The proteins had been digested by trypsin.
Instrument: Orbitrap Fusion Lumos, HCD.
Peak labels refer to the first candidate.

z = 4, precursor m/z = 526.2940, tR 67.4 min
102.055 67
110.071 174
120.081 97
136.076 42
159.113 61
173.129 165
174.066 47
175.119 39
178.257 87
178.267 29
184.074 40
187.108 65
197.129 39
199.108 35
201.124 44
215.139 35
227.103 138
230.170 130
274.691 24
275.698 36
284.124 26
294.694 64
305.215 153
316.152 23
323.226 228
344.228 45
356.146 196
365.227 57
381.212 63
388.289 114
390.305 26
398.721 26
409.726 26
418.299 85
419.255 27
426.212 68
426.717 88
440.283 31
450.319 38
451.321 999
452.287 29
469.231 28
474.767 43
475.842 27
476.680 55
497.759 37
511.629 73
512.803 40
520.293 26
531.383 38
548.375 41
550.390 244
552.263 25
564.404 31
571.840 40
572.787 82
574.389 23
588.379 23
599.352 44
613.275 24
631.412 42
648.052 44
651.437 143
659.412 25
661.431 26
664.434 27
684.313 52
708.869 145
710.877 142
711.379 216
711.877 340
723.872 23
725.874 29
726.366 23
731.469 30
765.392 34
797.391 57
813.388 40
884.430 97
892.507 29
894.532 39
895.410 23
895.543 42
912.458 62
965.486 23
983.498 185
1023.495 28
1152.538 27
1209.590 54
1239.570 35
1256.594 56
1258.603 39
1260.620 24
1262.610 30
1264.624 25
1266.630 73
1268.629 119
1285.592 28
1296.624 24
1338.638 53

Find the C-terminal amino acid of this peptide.
K, that is, lysine.

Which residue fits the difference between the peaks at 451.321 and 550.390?
Subtraction gives 99.069, which matches the residue mass of valine (V) (99.068).

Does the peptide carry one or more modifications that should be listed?
Yes, it bears a TMTpro tag on K16.

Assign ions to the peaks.
102.055: imm(E)
110.071: imm(H)
120.081: imm(F)
159.113: a2+
187.108: b2+
275.698: y2++
305.215: whole tag
316.152: int SLD
356.146: int PEE
451.321: y1+
469.231: int PEEL
550.390: y2+
651.437: y3+
726.366: b13++
765.392: b7+
912.458: b8+
965.486: b9-H2O+
983.498: b9+
1209.590: b11+
1338.638: b12+

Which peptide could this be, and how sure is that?
1. VSLDVNHFAPEELTVK[+304.2071]	almost certain, 99%

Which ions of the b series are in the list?
b2, b7, b8, b9, b11, b12 and b13.